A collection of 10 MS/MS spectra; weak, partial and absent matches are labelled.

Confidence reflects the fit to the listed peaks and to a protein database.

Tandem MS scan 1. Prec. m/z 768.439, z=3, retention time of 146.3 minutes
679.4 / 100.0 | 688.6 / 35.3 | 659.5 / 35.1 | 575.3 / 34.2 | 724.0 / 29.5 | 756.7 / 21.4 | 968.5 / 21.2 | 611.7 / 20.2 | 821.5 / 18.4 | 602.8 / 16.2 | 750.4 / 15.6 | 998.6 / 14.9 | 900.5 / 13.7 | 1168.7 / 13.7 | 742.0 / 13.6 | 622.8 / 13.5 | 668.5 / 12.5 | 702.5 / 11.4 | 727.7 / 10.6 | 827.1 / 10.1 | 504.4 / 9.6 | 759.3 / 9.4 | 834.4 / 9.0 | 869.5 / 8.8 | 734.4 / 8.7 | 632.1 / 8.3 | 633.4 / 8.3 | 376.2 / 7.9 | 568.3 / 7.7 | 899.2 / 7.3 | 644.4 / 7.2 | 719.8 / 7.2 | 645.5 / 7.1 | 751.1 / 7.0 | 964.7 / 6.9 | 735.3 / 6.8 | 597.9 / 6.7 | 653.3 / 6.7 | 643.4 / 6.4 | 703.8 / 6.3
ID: [+229.1629]-ASLAAILEHSLFSTEQK[+229.1629] (99%)
Assigned peaks: 376.2 is y1 | 504.4 is y2 | 633.4 is y3 | 734.4 is y4 | 821.5 is y5 | 968.5 is y6 | 1168.7 is y8 | 653.3 is y9²⁺ | 643.4 is b5 | 869.5 is b7 | 998.6 is b8 | 568.3 is b9²⁺ | 611.7 is b10²⁺ | 742.0 is b12²⁺ | 900.5 is b15²⁺ | 964.7 is b16²⁺ | 644.4 is y9-H2O²⁺ | 602.8 is b10-H2O²⁺ | 659.5 is b11-H2O²⁺ | 827.1 is b14-H2O²⁺ | 668.5 is b11²⁺ or y16³⁺

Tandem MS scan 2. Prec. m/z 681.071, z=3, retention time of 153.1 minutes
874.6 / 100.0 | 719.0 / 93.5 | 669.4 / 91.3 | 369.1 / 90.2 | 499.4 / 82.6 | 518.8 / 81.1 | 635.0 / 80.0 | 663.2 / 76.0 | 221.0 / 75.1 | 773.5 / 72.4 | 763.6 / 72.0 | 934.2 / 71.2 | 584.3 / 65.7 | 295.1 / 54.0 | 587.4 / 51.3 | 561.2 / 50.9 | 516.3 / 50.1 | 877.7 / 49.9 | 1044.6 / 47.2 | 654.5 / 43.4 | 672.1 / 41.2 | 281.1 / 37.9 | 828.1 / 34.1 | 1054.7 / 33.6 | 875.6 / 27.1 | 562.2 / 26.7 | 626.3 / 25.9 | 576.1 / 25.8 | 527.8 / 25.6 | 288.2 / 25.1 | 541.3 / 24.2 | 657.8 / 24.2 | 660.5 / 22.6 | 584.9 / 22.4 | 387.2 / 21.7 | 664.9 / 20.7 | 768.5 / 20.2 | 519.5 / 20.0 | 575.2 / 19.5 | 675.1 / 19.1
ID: [+229.1629]-VLVLNQTGITWAEVLR (99%)
Assigned peaks: 288.2 is y2 | 387.2 is y3 | 516.3 is y4 | 587.4 is y5 | 773.5 is y6 | 874.6 is y7 | 1044.6 is y9 | 541.3 is b3 | 654.5 is b4 | 768.5 is b5 | 1054.7 is b8 | 527.8 is b8²⁺ | 584.3 is b9²⁺ | 635.0 is b10²⁺ | 763.6 is b12²⁺ | 828.1 is b13²⁺ | 877.7 is b14²⁺ | 934.2 is b15²⁺ | 719.0 is b11-H2O²⁺ | 499.4 is y4-NH3 or b7²⁺ | 675.1 is precursor-H2O³⁺ | 875.6 is y7 iso1

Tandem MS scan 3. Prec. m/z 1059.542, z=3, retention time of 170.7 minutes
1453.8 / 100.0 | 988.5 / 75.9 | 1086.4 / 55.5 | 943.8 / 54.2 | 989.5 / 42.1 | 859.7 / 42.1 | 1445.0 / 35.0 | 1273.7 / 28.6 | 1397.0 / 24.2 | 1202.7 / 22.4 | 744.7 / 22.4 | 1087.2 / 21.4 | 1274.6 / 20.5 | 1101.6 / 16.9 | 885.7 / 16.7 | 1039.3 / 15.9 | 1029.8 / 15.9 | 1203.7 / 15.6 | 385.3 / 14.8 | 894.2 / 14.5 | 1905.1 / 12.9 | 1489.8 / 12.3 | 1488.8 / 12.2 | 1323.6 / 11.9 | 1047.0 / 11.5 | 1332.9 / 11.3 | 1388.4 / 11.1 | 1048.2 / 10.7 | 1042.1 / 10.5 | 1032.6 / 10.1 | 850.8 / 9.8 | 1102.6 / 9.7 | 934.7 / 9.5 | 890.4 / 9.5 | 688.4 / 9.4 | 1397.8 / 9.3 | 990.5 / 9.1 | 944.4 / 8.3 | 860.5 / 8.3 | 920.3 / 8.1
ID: [+229.1629]-VM[+15.9949]VDSLVEQEIQTSVATLDETEELPR (90%)
Assigned peaks: 385.3 is y3 | 988.5 is y8 | 1101.6 is y9 | 1202.7 is y10 | 1273.7 is y11 | 890.4 is b6 | 688.4 is b10²⁺ | 1488.8 is b11 | 859.7 is b13²⁺ | 1397.0 is b23²⁺ | 894.2 is b14-H2O²⁺ | 943.8 is b15-H2O²⁺ | 1086.4 is b18-H2O²⁺ | 1029.8 is b17-H2O²⁺ or y18²⁺ | 1102.6 is y9 iso1 | 1203.7 is y10 iso1 | 1274.6 is y11 iso1 | 1489.8 is b11 iso1

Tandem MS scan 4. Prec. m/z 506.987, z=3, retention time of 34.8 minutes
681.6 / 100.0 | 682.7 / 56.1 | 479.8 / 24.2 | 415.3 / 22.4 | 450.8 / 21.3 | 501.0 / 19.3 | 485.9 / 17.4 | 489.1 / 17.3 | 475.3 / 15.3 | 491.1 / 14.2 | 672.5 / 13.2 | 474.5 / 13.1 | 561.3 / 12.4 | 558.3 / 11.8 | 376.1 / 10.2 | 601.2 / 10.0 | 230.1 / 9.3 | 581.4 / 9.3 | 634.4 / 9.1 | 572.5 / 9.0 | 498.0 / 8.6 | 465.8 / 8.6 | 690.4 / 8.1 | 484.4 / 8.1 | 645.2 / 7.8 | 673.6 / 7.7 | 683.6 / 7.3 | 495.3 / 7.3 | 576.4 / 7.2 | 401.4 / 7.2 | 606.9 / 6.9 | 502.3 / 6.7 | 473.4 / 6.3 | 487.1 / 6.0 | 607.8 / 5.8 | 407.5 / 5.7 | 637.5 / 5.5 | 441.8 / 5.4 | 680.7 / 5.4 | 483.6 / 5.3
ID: [+229.1629]-K[+229.1629]LEEGQK[+229.1629] (75%); alternatively [+229.1629]-K[+229.1629]IEEGQK[+229.1629] (10%)
These differ only by I and L, which have the same mass.
Assigned peaks, taking the likeliest candidate: 376.1 is y1 | 561.3 is y3 | 690.4 is y4 | 415.3 is b3²⁺ | 479.8 is b4²⁺ | 572.5 is b6²⁺ | 672.5 is a2 | 501.0 is precursor-H2O³⁺

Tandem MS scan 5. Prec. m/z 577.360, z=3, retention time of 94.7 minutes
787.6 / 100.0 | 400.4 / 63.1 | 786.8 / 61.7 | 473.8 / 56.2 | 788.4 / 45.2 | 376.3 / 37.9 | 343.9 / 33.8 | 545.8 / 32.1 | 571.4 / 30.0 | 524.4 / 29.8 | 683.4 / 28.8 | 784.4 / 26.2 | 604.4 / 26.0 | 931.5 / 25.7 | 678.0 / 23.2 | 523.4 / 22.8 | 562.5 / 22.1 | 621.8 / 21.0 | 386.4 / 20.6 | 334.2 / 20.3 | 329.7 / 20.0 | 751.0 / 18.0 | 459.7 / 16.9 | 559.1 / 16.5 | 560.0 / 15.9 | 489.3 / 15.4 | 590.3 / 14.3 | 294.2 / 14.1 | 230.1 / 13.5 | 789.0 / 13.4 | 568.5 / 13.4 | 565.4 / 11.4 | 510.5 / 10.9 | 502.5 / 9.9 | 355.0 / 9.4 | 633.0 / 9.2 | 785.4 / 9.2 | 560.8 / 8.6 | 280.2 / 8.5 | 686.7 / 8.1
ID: [+229.1629]-K[+229.1629]VLFTC[+57.0215]FK[+229.1629] (99%)
Assigned peaks: 376.3 is y1 | 523.4 is y2 | 683.4 is y3 | 784.4 is y4 | 931.5 is y5 | 294.2 is b1²⁺ | 343.9 is b2²⁺ | 400.4 is b3²⁺ | 473.8 is b4²⁺ | 524.4 is b5²⁺ | 604.4 is b6²⁺ | 678.0 is b7²⁺ | 571.4 is precursor-H2O³⁺ | 785.4 is y4 iso1

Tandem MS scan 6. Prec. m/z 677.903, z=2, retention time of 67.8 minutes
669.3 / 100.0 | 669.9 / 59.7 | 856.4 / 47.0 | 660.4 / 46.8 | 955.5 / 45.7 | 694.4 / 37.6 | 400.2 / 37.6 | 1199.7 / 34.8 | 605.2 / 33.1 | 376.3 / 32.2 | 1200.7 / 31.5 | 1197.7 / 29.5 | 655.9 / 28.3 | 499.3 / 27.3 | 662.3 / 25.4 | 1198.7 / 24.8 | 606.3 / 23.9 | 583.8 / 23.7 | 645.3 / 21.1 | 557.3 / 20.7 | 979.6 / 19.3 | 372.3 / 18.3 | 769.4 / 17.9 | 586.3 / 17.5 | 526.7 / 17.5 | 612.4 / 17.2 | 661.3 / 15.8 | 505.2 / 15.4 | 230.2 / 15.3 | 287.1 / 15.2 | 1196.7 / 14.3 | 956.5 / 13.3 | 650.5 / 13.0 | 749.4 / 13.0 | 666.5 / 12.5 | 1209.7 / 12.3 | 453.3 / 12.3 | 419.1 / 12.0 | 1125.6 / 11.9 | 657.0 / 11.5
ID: [+229.1629]-GIVSYTEK[+229.1629] (99%)
Assigned peaks: 376.3 is y1 | 505.2 is y2 | 769.4 is y4 | 856.4 is y5 | 955.5 is y6 | 287.1 is b1 | 400.2 is b2 | 499.3 is b3 | 586.3 is b4 | 749.4 is b5 | 979.6 is b7 | 372.3 is a2 | 669.3 is precursor-H2O²⁺ | 956.5 is y6 iso1

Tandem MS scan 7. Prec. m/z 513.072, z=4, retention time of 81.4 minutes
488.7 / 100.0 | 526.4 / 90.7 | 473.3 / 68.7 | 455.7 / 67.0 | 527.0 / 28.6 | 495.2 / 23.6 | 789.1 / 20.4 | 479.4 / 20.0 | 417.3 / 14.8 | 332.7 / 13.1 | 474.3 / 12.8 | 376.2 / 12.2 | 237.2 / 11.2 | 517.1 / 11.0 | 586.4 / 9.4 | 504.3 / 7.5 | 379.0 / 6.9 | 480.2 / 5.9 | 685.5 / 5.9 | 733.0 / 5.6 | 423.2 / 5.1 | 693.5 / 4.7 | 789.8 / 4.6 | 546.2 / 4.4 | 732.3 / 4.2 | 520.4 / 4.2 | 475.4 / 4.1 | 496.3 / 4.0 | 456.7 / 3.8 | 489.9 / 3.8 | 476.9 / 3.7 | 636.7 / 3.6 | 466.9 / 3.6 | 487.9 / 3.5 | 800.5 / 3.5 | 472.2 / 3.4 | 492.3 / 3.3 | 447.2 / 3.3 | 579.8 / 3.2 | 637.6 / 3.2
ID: [+229.1629]-SPLHIK[+229.1629]DDVLPK[+229.1629] (99%)
Assigned peaks: 376.2 is y1 | 473.3 is y2 | 237.2 is y2²⁺ | 586.4 is y3 | 685.5 is y4 | 800.5 is y5 | 693.5 is y8²⁺ | 332.7 is b4²⁺ | 417.3 is b7³⁺ | 455.7 is b8³⁺ | 732.3 is b9²⁺ | 488.7 is b9³⁺ | 789.1 is b10²⁺ | 526.4 is b10³⁺ | 474.3 is y2 iso1

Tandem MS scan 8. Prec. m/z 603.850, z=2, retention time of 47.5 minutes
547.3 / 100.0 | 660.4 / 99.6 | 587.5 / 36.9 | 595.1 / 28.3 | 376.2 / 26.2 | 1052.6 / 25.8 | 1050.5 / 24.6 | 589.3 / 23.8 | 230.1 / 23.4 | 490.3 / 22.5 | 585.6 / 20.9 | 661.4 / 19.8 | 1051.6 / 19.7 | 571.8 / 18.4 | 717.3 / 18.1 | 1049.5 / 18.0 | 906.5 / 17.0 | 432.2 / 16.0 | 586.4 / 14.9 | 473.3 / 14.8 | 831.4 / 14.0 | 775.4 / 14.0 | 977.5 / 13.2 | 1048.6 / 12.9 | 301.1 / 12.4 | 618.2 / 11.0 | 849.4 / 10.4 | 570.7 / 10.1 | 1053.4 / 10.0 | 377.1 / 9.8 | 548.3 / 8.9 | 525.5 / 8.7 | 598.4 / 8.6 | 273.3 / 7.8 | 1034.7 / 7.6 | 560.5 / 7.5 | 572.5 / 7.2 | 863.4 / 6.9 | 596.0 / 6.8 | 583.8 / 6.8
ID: [+229.1629]-AMDAVNK[+229.1629] (99%)
Assigned peaks: 376.2 is y1 | 490.3 is y2 | 589.3 is y3 | 660.4 is y4 | 775.4 is y5 | 906.5 is y6 | 301.1 is b1 | 432.2 is b2 | 547.3 is b3 | 618.2 is b4 | 717.3 is b5 | 831.4 is b6 | 473.3 is y2-NH3 | 572.5 is y3-NH3 | 273.3 is a1 | 595.1 is precursor-H2O²⁺ | 548.3 is b3 iso1 | 661.4 is y4 iso1

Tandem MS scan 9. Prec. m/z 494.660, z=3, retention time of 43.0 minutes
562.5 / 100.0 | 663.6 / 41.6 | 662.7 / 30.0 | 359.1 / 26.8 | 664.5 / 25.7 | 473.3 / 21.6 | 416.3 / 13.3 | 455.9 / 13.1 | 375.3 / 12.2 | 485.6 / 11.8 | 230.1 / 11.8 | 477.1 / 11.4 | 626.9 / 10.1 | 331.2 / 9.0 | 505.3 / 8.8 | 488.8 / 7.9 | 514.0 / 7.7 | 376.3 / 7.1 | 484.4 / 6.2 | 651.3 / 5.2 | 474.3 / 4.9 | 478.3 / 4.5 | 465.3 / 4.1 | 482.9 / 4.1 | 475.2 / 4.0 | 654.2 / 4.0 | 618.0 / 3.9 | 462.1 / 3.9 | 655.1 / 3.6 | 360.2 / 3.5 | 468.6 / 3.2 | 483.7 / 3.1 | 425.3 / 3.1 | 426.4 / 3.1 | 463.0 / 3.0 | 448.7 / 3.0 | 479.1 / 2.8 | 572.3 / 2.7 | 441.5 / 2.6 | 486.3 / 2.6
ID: [+229.1629]-EPPK[+229.1629]VPK[+229.1629] (99%)
Assigned peaks: 473.3 is y2 | 572.3 is y3 | 465.3 is y4²⁺ | 514.0 is y5²⁺ | 562.5 is y6²⁺ | 375.3 is y6³⁺ | 359.1 is b1 | 455.9 is b4²⁺ | 505.3 is b5²⁺ | 331.2 is a1 | 360.2 is b1 iso1 | 474.3 is y2 iso1

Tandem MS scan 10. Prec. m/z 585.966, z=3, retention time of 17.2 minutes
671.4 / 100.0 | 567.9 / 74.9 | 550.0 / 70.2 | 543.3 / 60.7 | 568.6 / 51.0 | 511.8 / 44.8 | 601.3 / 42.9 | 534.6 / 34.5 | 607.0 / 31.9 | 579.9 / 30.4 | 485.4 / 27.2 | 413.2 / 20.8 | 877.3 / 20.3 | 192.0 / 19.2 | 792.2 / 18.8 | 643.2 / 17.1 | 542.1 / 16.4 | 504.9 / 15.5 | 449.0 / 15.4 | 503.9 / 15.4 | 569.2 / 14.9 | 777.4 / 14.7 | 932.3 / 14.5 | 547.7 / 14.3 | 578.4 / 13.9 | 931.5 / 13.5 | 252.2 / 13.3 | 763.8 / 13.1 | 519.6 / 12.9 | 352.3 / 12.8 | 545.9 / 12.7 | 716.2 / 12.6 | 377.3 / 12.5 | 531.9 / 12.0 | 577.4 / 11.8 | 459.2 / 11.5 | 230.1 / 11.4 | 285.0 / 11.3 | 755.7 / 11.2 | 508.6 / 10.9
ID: [+229.1629]-GC[+57.0215]SHPGGSADGPAK[+229.1629] (98%)
Assigned peaks: 601.3 is y4 | 716.2 is y5 | 931.5 is y8 | 543.3 is y10²⁺ | 671.4 is b4 | 413.2 is b6²⁺ | 485.4 is b8²⁺ | 578.4 is b10²⁺ | 607.0 is b11²⁺ | 511.8 is b9-H2O²⁺ | 579.9 is precursor-H2O³⁺

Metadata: Species: Homo sapiens. Experimental condition: strain: SH-SY5Y; material: cell lysate; extract: streptavidin enrichment of probe-labelled proteins. The sample was digested using trypsin. Which instrument and fragmentation? Orbitrap Fusion Lumos and CID. Fragment m/z values are accurate only to about 0.5.